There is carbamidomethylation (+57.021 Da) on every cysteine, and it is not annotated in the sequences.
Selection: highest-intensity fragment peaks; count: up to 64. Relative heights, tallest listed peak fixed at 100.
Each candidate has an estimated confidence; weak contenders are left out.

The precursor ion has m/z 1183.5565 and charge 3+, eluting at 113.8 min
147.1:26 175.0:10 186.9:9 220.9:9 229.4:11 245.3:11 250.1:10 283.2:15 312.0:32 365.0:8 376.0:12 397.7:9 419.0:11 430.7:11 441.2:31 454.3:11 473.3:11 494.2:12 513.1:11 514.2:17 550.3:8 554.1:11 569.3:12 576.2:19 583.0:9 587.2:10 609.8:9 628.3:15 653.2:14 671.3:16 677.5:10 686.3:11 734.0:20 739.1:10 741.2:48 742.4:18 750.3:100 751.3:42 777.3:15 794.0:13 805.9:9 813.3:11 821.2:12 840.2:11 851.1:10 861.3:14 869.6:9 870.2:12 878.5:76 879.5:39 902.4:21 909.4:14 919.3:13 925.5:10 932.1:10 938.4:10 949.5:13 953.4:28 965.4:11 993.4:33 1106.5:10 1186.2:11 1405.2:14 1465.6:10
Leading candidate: LPGQTEDPAELM(ox)LDNYDTM(ox)YLLDQPVIEHR
Estimated confidence: 0.90
Modified residues: oxidation on M12 and oxidation on M19
Chemical formula: C154H238N38O54S2
Theoretical neutral mass: 3547.6487 Da
Explained intensity: 49%
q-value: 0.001
Protein match: Ribosomal biogenesis protein LAS1L (Las1l, A2BE28)
Protein positions: 696-725
Taxon: Mus musculus
Measured neutral mass: 3547.648 Da
Annotated peaks:
- y1, 175.0
- y2, 312.0
- y3, 441.2
- y4, 554.1
- y5, 653.2
- y6, 750.3
- y7, 878.5
- y8, 993.4
- y9, 1106.5
- b7, 741.2
- b9, 909.4
- b16^2+, 902.4
- y7-17, 861.3
- b3-18, 250.1
- b15^2+ or b8-17, 821.2
- b7 isotope, 742.4
- y6 isotope, 751.3
- y7 isotope, 879.5

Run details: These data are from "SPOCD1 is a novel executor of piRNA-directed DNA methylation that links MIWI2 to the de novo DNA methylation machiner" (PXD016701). Sample origin: Mus musculus. Sample conditions: material: foetal testis; time: embryonic day 16.5; genotype: wild type; treatment: benzonase; extract: anti-HA immunoprecipitation. Digested with trypsin. MS2 spectra: HCD, acquired on Orbitrap Fusion Lumos. Fragment m/z values are accurate only to about 0.5.